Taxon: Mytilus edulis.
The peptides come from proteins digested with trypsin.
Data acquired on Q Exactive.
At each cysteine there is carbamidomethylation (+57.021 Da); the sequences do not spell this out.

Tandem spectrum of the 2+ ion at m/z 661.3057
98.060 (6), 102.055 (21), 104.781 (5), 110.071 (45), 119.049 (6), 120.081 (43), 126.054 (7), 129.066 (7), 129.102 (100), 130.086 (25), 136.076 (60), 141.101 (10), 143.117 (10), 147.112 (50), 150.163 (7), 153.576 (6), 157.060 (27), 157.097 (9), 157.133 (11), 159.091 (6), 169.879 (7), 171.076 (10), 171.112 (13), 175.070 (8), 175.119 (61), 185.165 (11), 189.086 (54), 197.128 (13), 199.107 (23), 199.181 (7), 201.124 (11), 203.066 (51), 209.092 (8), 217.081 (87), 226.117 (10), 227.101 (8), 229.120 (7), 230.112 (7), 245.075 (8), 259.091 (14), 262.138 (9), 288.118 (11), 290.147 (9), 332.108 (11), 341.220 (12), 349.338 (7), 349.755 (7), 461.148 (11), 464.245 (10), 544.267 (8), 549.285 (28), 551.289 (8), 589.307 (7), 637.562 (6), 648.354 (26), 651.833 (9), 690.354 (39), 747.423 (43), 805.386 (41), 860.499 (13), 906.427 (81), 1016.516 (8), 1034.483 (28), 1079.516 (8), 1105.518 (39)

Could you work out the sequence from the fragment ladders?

Precursor m/z = 661.3057, charge = 2+, neutral mass = 1320.597 Da.

From a start of water plus a proton (19.018), the y ions read from the C-terminal end:
y1 175.119: +156.101 = R
y2 290.147: +115.028 = D
y4 589.307: +299.160 = a mass that would fit L/I + W
y5 690.354: +101.047 = T
y6 805.386: +115.032 = D
y7 906.427: +101.041 = T
y8 1034.483: +128.056 = Q
y9 1105.518: +71.035 = A
Going from the last y ion to the whole peptide (MH+): 216.09 = a mass that would fit D + T, or E + S

In the b series, reading runs from the N-terminus and begins at a proton (1.007):
b2 217.081: +216.074 = a mass that would fit D + T, or E + S
b3 288.118: +71.037 = A

Putting the steps together: [216.074 Da]AQTDT[299.160 Da]DR. This is not a full sequence.

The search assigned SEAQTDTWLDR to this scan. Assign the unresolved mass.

- SE: calculated 216.075, observed 216.074
- WL: calculated 299.163, observed 299.160
The whole peptide comes to 1320.595 Da, against 1320.597 measured.

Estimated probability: 99%
Fragment assignments:
immonium E	102.055
immonium W	159.091
y1	175.119
a2	189.086
b2	217.081
b3	288.118
y2	290.147
y9-H2O++	544.267
y4	589.307
y5	690.354
y6	805.386
y7	906.427
y8	1034.483
y9	1105.518